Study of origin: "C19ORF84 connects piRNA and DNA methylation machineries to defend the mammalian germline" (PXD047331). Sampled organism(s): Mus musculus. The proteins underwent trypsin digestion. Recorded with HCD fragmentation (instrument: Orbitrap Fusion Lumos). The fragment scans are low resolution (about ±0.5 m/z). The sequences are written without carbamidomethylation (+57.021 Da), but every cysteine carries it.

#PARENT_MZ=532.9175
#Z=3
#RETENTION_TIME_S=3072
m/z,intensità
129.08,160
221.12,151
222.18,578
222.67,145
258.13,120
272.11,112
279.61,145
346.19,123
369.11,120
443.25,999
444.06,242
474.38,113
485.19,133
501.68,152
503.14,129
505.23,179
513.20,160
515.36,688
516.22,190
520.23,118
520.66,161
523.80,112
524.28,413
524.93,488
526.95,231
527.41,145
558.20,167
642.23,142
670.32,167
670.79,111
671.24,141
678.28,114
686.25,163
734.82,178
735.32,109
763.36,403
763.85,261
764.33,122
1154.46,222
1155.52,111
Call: AGEVRPN[+0.9840]GEGADPGGGR
How sure: good, 90%
Could also be: none
Modified residues: deamidation on N7
Molecular formula: C63H101N23O26
Mass error: +1.2 ppm
Matched intensity: 51%
Bonds covered: 8 of 16
Measured neutral mass: 1595.731 Da
Fragment matches: 346.19 -> y4 | 443.25 -> y5 +P | 222.18 -> y5²⁺ | 558.20 -> y6 +D | 279.61 -> y6²⁺ | 686.25 -> y8 +GA | 670.32 -> y14²⁺ | 734.82 -> y15²⁺ +E | 763.36 -> y16²⁺ +G | 129.08 -> b2 +AG | 258.13 -> b3 +E | 513.20 -> b5 +VR | 520.66 -> b11²⁺ | 1154.46 -> b12 +D | 272.11 -> y3-NH3 | 526.95 -> precursor-H2O³⁺ | 444.06 -> y5 13C | 1155.52 -> b12 13C